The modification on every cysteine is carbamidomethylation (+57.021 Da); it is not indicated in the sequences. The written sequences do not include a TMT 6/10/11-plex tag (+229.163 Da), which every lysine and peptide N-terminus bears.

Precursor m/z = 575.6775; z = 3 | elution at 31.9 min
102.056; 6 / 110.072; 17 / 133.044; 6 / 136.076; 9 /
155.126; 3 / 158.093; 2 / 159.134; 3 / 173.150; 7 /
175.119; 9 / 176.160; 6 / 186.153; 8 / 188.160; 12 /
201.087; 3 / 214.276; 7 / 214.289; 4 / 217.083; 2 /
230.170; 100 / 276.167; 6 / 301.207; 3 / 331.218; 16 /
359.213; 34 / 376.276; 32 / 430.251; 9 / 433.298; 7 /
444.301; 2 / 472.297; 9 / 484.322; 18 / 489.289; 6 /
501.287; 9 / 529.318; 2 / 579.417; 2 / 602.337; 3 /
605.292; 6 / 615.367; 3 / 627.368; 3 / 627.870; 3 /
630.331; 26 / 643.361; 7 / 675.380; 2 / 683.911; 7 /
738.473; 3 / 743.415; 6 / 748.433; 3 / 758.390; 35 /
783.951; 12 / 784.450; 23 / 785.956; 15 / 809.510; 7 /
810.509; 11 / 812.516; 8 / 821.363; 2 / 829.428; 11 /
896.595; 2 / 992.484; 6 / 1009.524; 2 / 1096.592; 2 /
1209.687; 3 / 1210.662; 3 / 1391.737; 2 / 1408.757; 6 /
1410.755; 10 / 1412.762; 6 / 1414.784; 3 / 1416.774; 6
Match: ELGNDAYKK
Certainty: very high
PTMs: only the fixed ones
Chemical formula: C69[13C]12H132N15[15N]3O22
Mass error: +1.7 ppm
Bonds covered: 8 of 8
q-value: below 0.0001
Protein's organism: Mus musculus
Order taken from the database: none
Peak annotations: 230.170: tag ion; 758.390: b5; 359.213: b1; 376.276: y1; 484.322: y4²⁺; 331.218: a1; 829.428: b6; 136.076: Imm-Y; 472.297: b2; 643.361: b4; 683.911: y8²⁺; 102.056: Imm-E; 992.484: b7; 615.367: a4; 627.870: y7²⁺+i; 627.368: y7²⁺; 896.595: y3; 675.380: b8²⁺; 529.318: b3; 444.301: a2

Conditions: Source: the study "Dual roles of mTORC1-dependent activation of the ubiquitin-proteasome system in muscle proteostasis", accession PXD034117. The sample was sourced from Mus musculus. Recorded for this sample: material: skeletal muscle. Proteins were cut into peptides with trypsin. Instrument for these spectra: Q Exactive HF.